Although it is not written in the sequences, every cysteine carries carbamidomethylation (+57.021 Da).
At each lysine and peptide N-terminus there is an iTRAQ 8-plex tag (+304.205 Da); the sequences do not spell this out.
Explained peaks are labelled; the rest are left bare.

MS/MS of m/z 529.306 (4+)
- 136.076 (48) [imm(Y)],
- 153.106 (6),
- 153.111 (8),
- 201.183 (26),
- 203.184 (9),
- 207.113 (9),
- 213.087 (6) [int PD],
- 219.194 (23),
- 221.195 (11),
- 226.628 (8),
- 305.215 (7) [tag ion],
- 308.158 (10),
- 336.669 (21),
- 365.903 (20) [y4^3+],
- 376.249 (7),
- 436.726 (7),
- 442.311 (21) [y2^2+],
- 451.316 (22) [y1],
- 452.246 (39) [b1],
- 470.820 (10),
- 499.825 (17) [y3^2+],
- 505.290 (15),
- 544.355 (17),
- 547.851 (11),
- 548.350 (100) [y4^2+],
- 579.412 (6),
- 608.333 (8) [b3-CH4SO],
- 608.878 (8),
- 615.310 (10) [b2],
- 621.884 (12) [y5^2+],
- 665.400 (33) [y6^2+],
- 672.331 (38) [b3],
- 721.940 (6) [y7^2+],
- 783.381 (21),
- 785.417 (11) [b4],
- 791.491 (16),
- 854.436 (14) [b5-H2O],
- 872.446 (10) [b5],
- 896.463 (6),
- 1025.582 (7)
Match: M[Oxidation]YGISFPDKK (confident, 99%)
Elemental formula: C76[13C]21H156N21[15N]3O25S
Theoretical neutral mass: 2113.2010 Da
Matched intensity: 62%
Observed mass: 2113.195 Da
Order not shown by the fragments: none

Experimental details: Organism(s): Phaeodactylum tricornutum. Sample details: material: cells; fraction: fraction 3. Instrument = LTQ Orbitrap Velos.